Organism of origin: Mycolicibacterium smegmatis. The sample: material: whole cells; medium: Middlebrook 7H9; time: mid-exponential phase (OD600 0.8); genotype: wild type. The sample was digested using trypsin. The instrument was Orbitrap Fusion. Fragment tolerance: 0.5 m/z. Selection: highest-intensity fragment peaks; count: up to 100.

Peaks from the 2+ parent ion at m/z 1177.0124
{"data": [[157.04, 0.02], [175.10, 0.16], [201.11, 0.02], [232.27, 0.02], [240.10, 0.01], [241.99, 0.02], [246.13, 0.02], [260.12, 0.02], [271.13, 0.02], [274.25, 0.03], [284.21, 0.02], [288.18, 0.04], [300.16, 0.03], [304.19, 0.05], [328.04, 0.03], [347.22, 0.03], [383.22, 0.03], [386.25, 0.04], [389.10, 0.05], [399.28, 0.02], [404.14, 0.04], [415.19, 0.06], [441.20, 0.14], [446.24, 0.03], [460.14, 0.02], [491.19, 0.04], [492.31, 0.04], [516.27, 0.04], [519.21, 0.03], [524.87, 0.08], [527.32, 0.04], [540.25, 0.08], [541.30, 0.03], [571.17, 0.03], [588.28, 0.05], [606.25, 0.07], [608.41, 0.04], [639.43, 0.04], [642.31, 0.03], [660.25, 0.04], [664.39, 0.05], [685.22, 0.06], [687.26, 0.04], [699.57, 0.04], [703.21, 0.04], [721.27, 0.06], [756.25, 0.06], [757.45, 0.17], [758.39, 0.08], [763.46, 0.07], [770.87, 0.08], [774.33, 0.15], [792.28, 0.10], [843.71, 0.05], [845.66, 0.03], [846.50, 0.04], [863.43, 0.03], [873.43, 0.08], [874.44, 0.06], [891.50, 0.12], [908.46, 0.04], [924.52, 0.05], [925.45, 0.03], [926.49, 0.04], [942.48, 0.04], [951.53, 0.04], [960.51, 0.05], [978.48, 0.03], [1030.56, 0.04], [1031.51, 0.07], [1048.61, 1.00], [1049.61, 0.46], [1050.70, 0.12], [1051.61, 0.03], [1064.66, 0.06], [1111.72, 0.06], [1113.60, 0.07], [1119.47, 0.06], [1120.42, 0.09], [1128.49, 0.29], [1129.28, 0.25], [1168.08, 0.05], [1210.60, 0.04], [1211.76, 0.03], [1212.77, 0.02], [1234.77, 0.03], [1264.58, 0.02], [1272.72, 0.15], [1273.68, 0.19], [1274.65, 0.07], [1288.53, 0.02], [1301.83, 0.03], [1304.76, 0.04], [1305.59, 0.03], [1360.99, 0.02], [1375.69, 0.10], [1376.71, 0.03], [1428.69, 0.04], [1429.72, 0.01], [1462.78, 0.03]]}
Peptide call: SGSGDSDDAVSPDDPPNTVVHER
Probability: 99%
Molecular formula: C94H145N29O42
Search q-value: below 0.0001
Source protein: Ribonuclease E (rne, A0R152)
Residues: 301-323
Neutral mass: 2352.010 Da
Residues whose order the peaks leave open: S1-D5, P12-D14, P16-T18
Annotated peaks: [(157.04, "y1-18"), (175.10, "y1"), (271.13, "b4-18"), (304.19, "y2"), (386.25, "b5-18"), (404.14, "b5"), (441.20, "y3"), (491.19, "b6"), (540.25, "y4"), (541.30, "y4 isotope"), (588.28, "b7-18"), (606.25, "b7"), (639.43, "y5"), (703.21, "b8-18"), (721.27, "b8"), (774.33, "b9-18"), (792.28, "b9"), (863.43, "a10"), (873.43, "b10-18"), (891.50, "b10"), (951.53, "y8"), (978.48, "b11"), (1030.56, "y9-18"), (1031.51, "y9-17"), (1048.61, "y9"), (1049.61, "y9 isotope"), (1375.69, "y12"), (1376.71, "y12 isotope"), (1462.78, "y13")]